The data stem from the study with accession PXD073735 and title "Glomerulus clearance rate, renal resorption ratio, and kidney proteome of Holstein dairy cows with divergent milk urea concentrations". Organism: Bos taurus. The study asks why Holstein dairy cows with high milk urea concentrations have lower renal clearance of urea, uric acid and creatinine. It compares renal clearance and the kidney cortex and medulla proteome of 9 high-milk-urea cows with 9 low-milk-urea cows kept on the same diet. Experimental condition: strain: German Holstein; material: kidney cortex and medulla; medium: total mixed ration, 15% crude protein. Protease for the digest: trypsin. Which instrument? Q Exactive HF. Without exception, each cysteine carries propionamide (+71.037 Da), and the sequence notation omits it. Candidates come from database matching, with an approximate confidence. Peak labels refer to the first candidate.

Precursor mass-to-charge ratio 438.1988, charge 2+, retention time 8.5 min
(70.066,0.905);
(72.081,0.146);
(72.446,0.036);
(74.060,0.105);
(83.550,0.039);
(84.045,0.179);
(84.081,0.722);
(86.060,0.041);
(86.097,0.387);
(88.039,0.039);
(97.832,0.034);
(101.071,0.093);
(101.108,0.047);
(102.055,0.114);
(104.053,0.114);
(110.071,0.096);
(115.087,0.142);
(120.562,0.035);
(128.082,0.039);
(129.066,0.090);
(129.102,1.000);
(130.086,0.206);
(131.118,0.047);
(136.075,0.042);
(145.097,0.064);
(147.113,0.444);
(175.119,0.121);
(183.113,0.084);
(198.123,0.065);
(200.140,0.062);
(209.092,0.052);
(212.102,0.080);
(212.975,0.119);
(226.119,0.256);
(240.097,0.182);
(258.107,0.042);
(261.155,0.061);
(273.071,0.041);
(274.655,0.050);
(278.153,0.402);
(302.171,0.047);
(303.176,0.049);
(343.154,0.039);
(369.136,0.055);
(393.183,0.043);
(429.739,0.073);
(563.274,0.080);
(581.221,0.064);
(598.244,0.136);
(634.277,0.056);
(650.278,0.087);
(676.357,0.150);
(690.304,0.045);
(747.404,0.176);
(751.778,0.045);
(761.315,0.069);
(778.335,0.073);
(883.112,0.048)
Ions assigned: y1 +K 147.11, y2 +M 278.15, y3 +D 393.18, y5 +EQ 650.28, y6 +Q 778.34, b2 +PQ 226.12, b5 +EQD 598.24, y1-H2O 129.10, y1-NH3 130.09, y6-NH3 761.32, b2-NH3 209.09, b5-NH3 581.22, a2 198.12, imm P 70.07, imm E-H2O 84.05, imm K-NH3 84.08, imm D 88.04, imm Q 101.07, imm K 101.11, imm E 102.06, imm M 104.05
Candidate sequences:
#1 PQEQDMK, 98%
Elemental formula: C35H58N10O14S; Calculated mass: 874.3855 Da; Backbone bonds with an ion: 5 of 6; Neutral mass: 874.383 Da; Residues the ladder does not order: E3-Q4